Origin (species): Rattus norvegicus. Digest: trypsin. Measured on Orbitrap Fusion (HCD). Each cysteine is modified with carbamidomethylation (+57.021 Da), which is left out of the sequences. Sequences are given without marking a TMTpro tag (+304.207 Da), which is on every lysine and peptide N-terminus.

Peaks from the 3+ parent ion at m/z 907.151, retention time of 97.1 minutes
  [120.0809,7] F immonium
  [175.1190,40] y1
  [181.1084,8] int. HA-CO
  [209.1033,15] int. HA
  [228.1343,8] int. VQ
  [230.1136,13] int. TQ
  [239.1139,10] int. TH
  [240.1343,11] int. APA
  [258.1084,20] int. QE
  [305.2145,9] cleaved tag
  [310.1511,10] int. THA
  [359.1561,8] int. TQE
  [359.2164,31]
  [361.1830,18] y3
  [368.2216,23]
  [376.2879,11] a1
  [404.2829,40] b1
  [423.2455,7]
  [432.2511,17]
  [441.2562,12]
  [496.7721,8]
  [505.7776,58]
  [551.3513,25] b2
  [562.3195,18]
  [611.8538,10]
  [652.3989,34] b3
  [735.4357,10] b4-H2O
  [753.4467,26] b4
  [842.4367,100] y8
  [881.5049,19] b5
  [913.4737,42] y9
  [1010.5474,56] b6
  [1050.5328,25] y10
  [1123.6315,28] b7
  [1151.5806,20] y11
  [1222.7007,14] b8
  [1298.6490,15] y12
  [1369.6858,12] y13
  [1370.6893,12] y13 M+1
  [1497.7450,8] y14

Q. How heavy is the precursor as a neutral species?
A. 2718.431 Da, which is the difference m/z − 1.00728 multiplied by 3.

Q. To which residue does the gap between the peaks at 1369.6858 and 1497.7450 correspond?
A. A gap of 128.0592 fits glutamine (Q), residue mass 128.0586.

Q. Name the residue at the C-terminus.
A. It is arginine (R).

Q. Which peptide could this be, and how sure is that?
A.
1) VFTTQELVQAFTHAPAALEADR	secure

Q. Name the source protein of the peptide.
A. Activator of 90 kDa heat shock protein ATPase homolog 1 (Ahsa1, M0R811), residues 225 to 246 (other genes whose proteins hold it: 1).

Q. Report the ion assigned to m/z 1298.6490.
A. Ion y12 is the peak at m/z 1298.6490: the last 12 residues (FTHAPAALEADR), charge 1+.

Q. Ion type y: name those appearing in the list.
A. y1, y3, y8, y9, y10, y11, y12, y13 and y14.

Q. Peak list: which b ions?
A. b1, b2, b3, b4, b5, b6, b7 and b8.